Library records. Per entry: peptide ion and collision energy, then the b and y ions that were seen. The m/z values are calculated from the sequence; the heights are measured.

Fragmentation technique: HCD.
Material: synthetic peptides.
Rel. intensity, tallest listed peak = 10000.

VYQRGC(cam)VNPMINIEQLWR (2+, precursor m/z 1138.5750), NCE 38
m/z:175.119 rel_int:8979 label:y1
m/z:263.139 rel_int:1794 label:b2
m/z:361.198 rel_int:2524 label:y2
m/z:391.198 rel_int:544 label:b3
m/z:474.282 rel_int:1744 label:y3
m/z:537.761 rel_int:3098 label:b9 2+
m/z:547.299 rel_int:2927 label:b4
m/z:602.341 rel_int:6943 label:y4
m/z:603.281 rel_int:1554 label:b10 2+
m/z:604.320 rel_int:804 label:b5
m/z:659.823 rel_int:800 label:b11 2+
m/z:716.845 rel_int:1392 label:b12 2+
m/z:731.383 rel_int:1903 label:y5
m/z:764.351 rel_int:415 label:b6
m/z:773.387 rel_int:1333 label:b13 2+
m/z:844.468 rel_int:1659 label:y6
m/z:863.419 rel_int:2042 label:b7
m/z:958.510 rel_int:4124 label:y7
m/z:977.462 rel_int:8511 label:b8
m/z:1071.595 rel_int:1500 label:y8
m/z:1205.555 rel_int:2510 label:b10
m/z:1299.688 rel_int:10000 label:y10
m/z:1318.640 rel_int:1777 label:b11
m/z:1413.731 rel_int:3542 label:y11
m/z:1432.682 rel_int:1653 label:b12
m/z:1512.799 rel_int:1532 label:y12
m/z:1674.809 rel_int:1272 label:b14
m/z:1729.851 rel_int:1362 label:y14

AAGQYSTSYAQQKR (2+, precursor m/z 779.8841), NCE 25
m/z:143.081 rel_int:1293 label:b2
m/z:175.119 rel_int:2488 label:y1
m/z:200.103 rel_int:398 label:b3
m/z:303.214 rel_int:1217 label:y2
m/z:328.162 rel_int:3889 label:b4
m/z:431.272 rel_int:1465 label:y3
m/z:491.225 rel_int:2776 label:b5
m/z:534.775 rel_int:493 label:y9 2+
m/z:559.331 rel_int:1957 label:y4
m/z:578.257 rel_int:838 label:b6
m/z:616.307 rel_int:3289 label:y10 2+
m/z:630.368 rel_int:3037 label:y5
m/z:679.305 rel_int:465 label:b7
m/z:680.336 rel_int:1797 label:y11 2+
m/z:708.847 rel_int:10000 label:y12 2+
m/z:744.365 rel_int:2355 label:y13 2+
m/z:766.337 rel_int:366 label:b8
m/z:793.432 rel_int:2747 label:y6
m/z:880.464 rel_int:4226 label:y7
m/z:929.400 rel_int:392 label:b9
m/z:981.511 rel_int:4321 label:y8
m/z:1000.437 rel_int:465 label:b10
m/z:1068.543 rel_int:8892 label:y9
m/z:1128.496 rel_int:409 label:b11
m/z:1231.607 rel_int:5679 label:y10
m/z:1256.554 rel_int:216 label:b12
m/z:1359.665 rel_int:188 label:y11
m/z:1384.649 rel_int:586 label:b13
m/z:1416.687 rel_int:181 label:y12

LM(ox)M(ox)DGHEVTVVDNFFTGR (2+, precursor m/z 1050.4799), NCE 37
m/z:175.119 rel_int:3088 label:y1
m/z:232.140 rel_int:1055 label:y2
m/z:333.188 rel_int:1060 label:y3
m/z:480.257 rel_int:1055 label:y4
m/z:627.325 rel_int:1017 label:y5
m/z:741.368 rel_int:9941 label:y6
m/z:789.389 rel_int:793 label:y14 2+
m/z:856.395 rel_int:2949 label:y7
m/z:955.463 rel_int:4878 label:y8
m/z:1054.532 rel_int:4548 label:y9
m/z:1155.579 rel_int:10000 label:y10
m/z:1254.648 rel_int:8931 label:y11
m/z:1383.690 rel_int:5117 label:y12
m/z:1520.749 rel_int:877 label:y13
m/z:1577.771 rel_int:1165 label:y14

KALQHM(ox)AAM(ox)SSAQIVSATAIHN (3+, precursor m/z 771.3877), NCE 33
m/z:133.061 rel_int:1696 label:y1
m/z:200.139 rel_int:634 label:b2
m/z:270.120 rel_int:10000 label:y2
m/z:313.223 rel_int:611 label:b3
m/z:383.204 rel_int:1979 label:y3
m/z:398.710 rel_int:1093 label:b7 2+
m/z:434.229 rel_int:1667 label:b8 2+
m/z:454.241 rel_int:1301 label:y4
m/z:507.747 rel_int:2600 label:b9 2+
m/z:551.263 rel_int:989 label:b10 2+
m/z:555.289 rel_int:1737 label:y5
m/z:578.341 rel_int:1417 label:b5
m/z:594.779 rel_int:1255 label:b11 2+
m/z:626.326 rel_int:1810 label:y6
m/z:630.297 rel_int:2206 label:b12 2+
m/z:694.326 rel_int:4917 label:b13 2+
m/z:713.358 rel_int:5317 label:y7
m/z:750.869 rel_int:1109 label:b14 2+
m/z:796.413 rel_int:610 label:b7
m/z:812.426 rel_int:4819 label:y8
m/z:867.451 rel_int:1503 label:b8
m/z:925.510 rel_int:1583 label:y9
m/z:1014.486 rel_int:1005 label:b9
m/z:1259.587 rel_int:964 label:b12

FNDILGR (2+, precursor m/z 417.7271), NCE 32
m/z:175.119 rel_int:4309 label:y1
m/z:232.140 rel_int:3281 label:y2
m/z:262.119 rel_int:1891 label:b2
m/z:344.193 rel_int:198 label:y6 2+
m/z:345.224 rel_int:9189 label:y3
m/z:377.146 rel_int:1892 label:b3
m/z:458.309 rel_int:6240 label:y4
m/z:573.336 rel_int:10000 label:y5
m/z:687.378 rel_int:6665 label:y6

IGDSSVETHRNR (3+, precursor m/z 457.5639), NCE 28
m/z:171.113 rel_int:551 label:b2
m/z:175.119 rel_int:153 label:y1
m/z:286.140 rel_int:241 label:b3
m/z:342.188 rel_int:159 label:y5 2+
m/z:456.244 rel_int:220 label:y7 2+
m/z:499.760 rel_int:425 label:y8 2+
m/z:543.276 rel_int:1986 label:y9 2+
m/z:600.789 rel_int:2593 label:y10 2+
m/z:629.300 rel_int:10000 label:y11 2+

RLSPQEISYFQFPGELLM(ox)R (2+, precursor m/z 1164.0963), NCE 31
m/z:175.119 rel_int:10000 label:y1
m/z:270.192 rel_int:1705 label:b2
m/z:357.224 rel_int:3267 label:b3
m/z:548.323 rel_int:2825 label:y4
m/z:582.336 rel_int:1322 label:b5
m/z:711.378 rel_int:5981 label:b6
m/z:824.462 rel_int:1552 label:b7
m/z:831.439 rel_int:2025 label:y7
m/z:911.495 rel_int:1300 label:b8
m/z:1221.626 rel_int:1578 label:b10
m/z:1349.685 rel_int:2347 label:b11
m/z:1496.753 rel_int:4072 label:b12
m/z:1779.870 rel_int:1792 label:b15

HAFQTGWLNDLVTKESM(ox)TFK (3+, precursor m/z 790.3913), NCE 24
m/z:147.113 rel_int:1412 label:y1
m/z:209.103 rel_int:10000 label:b2
m/z:356.172 rel_int:1282 label:b3
m/z:484.230 rel_int:1678 label:b4
m/z:494.244 rel_int:2043 label:y8 2+
m/z:585.770 rel_int:1794 label:b10 2+
m/z:600.321 rel_int:1807 label:y10 2+
m/z:642.299 rel_int:1831 label:b6
m/z:642.312 rel_int:1831 label:b11 2+
m/z:828.379 rel_int:1431 label:b7
m/z:864.437 rel_int:1582 label:y14 2+
m/z:886.434 rel_int:1930 label:y7
m/z:892.948 rel_int:2295 label:y15 2+
m/z:943.472 rel_int:1737 label:y16 2+
m/z:987.482 rel_int:3640 label:y8
m/z:1007.501 rel_int:1453 label:y17 2+
m/z:1081.035 rel_int:8267 label:y18 2+
m/z:1086.550 rel_int:2253 label:y9
m/z:1116.554 rel_int:2549 label:y19 2+
m/z:1170.533 rel_int:2007 label:b10